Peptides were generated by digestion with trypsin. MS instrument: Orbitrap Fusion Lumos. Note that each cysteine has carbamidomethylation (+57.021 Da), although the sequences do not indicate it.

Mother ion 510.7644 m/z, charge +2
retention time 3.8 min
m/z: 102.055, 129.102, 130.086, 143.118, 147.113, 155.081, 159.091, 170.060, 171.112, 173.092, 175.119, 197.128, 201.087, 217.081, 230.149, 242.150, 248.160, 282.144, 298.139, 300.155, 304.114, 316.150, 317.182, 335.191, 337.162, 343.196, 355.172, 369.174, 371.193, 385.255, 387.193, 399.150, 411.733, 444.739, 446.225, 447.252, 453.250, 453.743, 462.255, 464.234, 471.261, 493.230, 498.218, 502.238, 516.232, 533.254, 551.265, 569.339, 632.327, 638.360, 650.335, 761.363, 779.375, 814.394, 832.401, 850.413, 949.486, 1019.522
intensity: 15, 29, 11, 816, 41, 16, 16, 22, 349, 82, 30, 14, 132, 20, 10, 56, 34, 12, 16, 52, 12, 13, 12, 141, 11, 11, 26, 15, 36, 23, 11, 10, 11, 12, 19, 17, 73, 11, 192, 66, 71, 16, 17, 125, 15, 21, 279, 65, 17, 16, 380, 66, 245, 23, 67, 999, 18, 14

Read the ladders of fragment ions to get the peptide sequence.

The precursor's neutral mass is 1019.514 Da, given m/z 510.7644 and charge 2+.

y ions read from the C-terminal end; the starting point is water plus a proton (19.018):
y1 147.113: +128.095 = K
y2 248.160: +101.047 = T
y3 335.191: +87.031 = S
y4 464.234: +129.043 = E
y5 551.265: +87.031 = S
y6 650.335: +99.070 = V
y7 779.375: +129.040 = E
y8 850.413: +71.038 = A
y9 949.486: +99.073 = V
Subtracting the last y ion from MH+: 71.04 = A

In the b series, reading runs from the N-terminus and begins at a proton (1.007):
b2 171.112: +170.105 = a mass that would fit A + V, or G + L/I
b3 242.150: +71.038 = A
b4 371.193: +129.043 = E

We match the spectrum to AVAEVSESTK, calculated mass 1019.514 Da.

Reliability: 0.99
Matched peaks: 147.11 (y1) | 248.16 (y2) | 335.19 (y3) | 464.23 (y4) | 551.27 (y5) | 650.34 (y6) | 779.38 (y7) | 850.41 (y8) | 949.49 (y9) | 171.11 (b2) | 242.15 (b3) | 371.19 (b4) | 129.10 (y1-H2O) | 130.09 (y1-NH3) | 230.15 (y2-H2O) | 317.18 (y3-H2O) | 446.23 (y4-H2O) | 533.25 (y5-H2O) | 632.33 (y6-H2O) | 761.36 (y7-H2O) | 832.40 (y8-H2O) | 143.12 (a2) | 343.20 (a4) | 173.09 (internal AE-CO) | 201.09 (internal AE) | 217.08 (internal SE) | 282.14 (internal VAE-H2O) | 298.14 (internal EVS-H2O) | 300.16 (internal VAE) | 304.11 (internal SES) | 316.15 (internal EVS) | 102.06 (imm(E))